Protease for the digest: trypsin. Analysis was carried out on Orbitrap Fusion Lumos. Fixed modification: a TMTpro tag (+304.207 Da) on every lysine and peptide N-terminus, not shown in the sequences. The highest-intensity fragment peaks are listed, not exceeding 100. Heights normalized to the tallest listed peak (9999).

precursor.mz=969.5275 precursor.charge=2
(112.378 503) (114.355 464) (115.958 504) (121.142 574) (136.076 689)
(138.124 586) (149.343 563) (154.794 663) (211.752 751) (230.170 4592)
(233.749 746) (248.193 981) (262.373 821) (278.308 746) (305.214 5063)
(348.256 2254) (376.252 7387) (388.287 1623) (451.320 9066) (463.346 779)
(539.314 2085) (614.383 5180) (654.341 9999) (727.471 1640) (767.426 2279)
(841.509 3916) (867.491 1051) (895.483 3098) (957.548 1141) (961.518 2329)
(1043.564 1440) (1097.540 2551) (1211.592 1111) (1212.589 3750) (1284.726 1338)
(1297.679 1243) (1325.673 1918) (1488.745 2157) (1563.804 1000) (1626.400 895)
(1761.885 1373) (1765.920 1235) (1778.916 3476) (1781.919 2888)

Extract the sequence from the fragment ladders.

Precursor: m/z 969.5275; charge: 2+; neutral mass: 1937.040 Da.

y series (read from the C-terminus; start 19.018, water plus a proton):
y1 451.320: +432.302 = K(+304.21)
y2 614.383: +163.063 = Y
y3 727.471: +113.088 = L/I
y4 841.509: +114.038 = N
y6 1043.564: +202.055 = perhaps D + S (order unknown)
Spacing between the final y ion and MH+: 894.48 = a gap of unknown composition

The b ions, taken from the N-terminus, build up from a proton (1.007):
b1 376.252: +375.245 = A with the terminal +304.21
b2 539.314: +163.062 = Y
b3 654.341: +115.027 = D
b4 767.426: +113.085 = L/I
b5 895.483: +128.057 = Q
b7 1097.540: +202.057 = perhaps D + S (order unknown)
b8 1211.592: +114.052 = N
Gap from the last b ion to MH+ - H2O: 708.45 = a gap of unknown composition

These singly charged ions give only part of the sequence: AYDLQ[202.057]NLYK. L = Leu or Ile.

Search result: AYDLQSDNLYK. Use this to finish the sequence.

202.057: SD, 202.059 by calculation
Whole peptide: calculated 1937.039 Da, measured 1937.040.

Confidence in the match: secure, 99%
Explained peaks: 654.341 (b3), 451.320 (y1), 376.252 (b1), 614.383 (y2), 305.214 (cleaved tag), 841.509 (y4), 895.483 (b5), 1097.540 (b7), 767.426 (b4), 348.256 (a1), 539.314 (b2), 727.471 (y3), 1043.564 (y6), 1211.592 (b8), 867.491 (a5), 136.076 (imm. Y)